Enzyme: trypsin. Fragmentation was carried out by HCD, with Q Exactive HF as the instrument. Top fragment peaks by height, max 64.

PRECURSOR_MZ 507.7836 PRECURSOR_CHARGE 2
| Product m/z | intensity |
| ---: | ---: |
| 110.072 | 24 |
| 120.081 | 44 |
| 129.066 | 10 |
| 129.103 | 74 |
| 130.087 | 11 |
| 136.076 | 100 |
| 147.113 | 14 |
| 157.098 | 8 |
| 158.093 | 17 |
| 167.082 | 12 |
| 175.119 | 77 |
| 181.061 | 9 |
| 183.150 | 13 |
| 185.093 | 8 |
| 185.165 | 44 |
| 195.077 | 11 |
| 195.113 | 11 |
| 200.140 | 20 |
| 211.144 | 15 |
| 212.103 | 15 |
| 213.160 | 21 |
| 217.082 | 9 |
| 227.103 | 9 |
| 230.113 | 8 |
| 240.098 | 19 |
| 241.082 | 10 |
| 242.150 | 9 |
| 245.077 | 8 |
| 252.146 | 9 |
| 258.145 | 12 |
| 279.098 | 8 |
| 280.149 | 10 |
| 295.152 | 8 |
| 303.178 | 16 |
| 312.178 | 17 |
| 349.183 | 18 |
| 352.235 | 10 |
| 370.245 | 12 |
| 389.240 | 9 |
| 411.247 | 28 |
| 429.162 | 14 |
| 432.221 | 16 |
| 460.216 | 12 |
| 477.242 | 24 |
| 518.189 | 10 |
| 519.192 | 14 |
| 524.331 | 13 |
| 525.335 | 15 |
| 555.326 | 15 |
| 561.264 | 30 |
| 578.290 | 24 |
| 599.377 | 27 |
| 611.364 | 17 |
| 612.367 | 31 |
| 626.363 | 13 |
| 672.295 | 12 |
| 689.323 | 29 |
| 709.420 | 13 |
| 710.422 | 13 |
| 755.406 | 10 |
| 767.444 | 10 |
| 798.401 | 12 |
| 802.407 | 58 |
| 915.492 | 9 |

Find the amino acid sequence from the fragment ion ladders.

Neutral mass 1013.553 Da (precursor m/z 507.7836, 2+).

y series, C-terminal end first, starting from the mass of water plus a proton (19.018):
y1 175.119: +156.101 = R
y 303.178: +128.059 = a gap that may be Q, or A + G (this step gives no order)
y 432.221: +129.043 = E
y 561.264: +129.043 = E
y 689.323: +128.059 = Q
y 802.407: +113.084 = L/I
y 915.492: +113.085 = L/I
Intact peptide (MH+) less the final y ion: 99.07 = V

So far the sequence reads VLLQEE[gap 128.059]R, with masses in place of the unread parts. L stands for leucine or isoleucine, which have the same mass.

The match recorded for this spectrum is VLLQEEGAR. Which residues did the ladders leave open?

128.059 Da is GA, whose residues add up to 128.059.
The peptide's calculated mass is 1013.551 Da.

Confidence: 99%
Marked peaks:
175.119  y1
802.407  y7
185.165  a2
561.264  y5
689.323  y6
213.160  b2
158.093  y1-NH3
303.178  y3
432.221  y4
672.295  y6-NH3
915.492  y8